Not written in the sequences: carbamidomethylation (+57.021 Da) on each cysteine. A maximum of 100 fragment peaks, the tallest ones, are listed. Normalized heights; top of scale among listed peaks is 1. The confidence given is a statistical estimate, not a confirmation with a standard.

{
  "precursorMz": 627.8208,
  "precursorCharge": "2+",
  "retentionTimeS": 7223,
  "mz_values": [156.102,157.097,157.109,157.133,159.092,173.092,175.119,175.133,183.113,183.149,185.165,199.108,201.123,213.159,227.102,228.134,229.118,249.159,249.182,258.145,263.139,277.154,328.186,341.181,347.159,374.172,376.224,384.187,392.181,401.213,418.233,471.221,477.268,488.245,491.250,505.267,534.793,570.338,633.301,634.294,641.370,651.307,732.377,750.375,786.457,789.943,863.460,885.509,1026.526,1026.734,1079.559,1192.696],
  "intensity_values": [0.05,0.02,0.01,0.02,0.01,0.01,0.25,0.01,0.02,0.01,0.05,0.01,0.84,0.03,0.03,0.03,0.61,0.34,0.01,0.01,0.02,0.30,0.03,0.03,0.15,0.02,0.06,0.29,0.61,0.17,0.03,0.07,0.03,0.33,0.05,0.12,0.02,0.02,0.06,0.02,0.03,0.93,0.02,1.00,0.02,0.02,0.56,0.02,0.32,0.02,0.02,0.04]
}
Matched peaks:
y1	175.12
y3	401.21
y4	488.25
y5	651.31
y6	750.38
y7	863.46
y8	1026.53
b2	229.12
b3	392.18
b4	505.27
y1-H2O	157.11
y3-NH3	384.19
y4-NH3	471.22
y5-H2O	633.30
b3-H2O	374.17
a2	201.12
a4	477.27
internal LV-CO	185.17
internal PE-CO	199.11
internal LV	213.16
internal PE	227.10
internal IY-CO	249.16
internal VY	263.14
internal IY	277.15
internal YLV	376.22
Ranking:
#1 DIYLVYSPER - 0.99
PTMs: none | Formula: C58H87N13O18 | Calculated mass: 1253.6292 Da | Error: -1.7 ppm | Explained intensity: 90% | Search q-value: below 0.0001 | Species: Pseudomonas aeruginosa | Residues whose order the peaks leave open: D1-I2, P8-E9

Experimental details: Organism(s): Pseudomonas aeruginosa PAO1. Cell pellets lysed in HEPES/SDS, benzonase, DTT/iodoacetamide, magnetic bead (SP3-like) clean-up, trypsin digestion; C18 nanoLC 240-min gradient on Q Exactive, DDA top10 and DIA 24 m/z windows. Digestion of the proteins employed trypsin. For these measurements the instrument was Q Exactive.